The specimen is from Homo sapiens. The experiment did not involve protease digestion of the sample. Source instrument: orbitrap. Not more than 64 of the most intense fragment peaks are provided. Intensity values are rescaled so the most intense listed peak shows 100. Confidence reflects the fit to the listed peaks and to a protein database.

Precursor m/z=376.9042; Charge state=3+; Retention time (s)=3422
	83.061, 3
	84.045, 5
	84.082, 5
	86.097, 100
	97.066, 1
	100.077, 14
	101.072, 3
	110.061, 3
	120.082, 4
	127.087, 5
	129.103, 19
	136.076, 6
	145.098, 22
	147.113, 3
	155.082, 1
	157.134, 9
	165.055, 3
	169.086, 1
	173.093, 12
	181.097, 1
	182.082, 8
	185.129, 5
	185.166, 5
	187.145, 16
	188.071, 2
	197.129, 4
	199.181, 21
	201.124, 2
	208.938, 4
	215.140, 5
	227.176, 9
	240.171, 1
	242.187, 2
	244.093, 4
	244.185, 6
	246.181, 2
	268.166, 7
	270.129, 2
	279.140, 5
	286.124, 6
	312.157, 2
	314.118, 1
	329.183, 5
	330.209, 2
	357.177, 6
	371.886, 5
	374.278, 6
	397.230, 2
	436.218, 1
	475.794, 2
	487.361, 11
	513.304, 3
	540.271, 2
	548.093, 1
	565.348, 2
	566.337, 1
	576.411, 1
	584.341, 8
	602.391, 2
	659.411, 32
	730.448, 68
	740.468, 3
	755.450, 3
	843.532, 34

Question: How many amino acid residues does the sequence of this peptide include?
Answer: It has 11 residues.

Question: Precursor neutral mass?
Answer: The m/z less the proton mass (1.00728), all multiplied by 3, is 1127.691 Da.

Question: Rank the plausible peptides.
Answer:
  ATILAGDIKVK (0.99)

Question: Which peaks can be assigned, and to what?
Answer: 84.08 is K-NH3 immonium | 86.10 is L/I immonium | 129.10 is y1-H2O | 145.10 is a2 | 147.11 is y1 | 155.08 is b2-H2O | 157.13 is LA-CO internal | 173.09 is b2 | 185.13 is LA internal | 187.15 is TI-CO internal | 197.13 is TI-H2O internal | 199.18 is IL-CO internal | 215.14 is TI internal | 227.18 is IL internal | 242.19 is IK internal | 244.09 is AGD internal | 244.19 is y4²⁺ | 246.18 is y2 | 268.17 is b3-H2O | 330.21 is y6²⁺ | 357.18 is LAGD internal | 374.28 is y3 | 487.36 is y4 | 602.39 is y5 | 659.41 is y6 | 730.45 is y7 | 843.53 is y8

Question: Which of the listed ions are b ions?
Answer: b2.

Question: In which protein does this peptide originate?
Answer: Interferon regulatory factor 2-binding protein 1 (IRF2BP1, Q8IU81), residues 569 to 579.

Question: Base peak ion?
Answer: m/z 86.097 represents L/I immonium, namely the immonium ion of leucine or isoleucine.

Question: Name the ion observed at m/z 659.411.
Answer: For m/z 659.411, the assignment is y6: the last 6 residues (GDIKVK), charge 1+.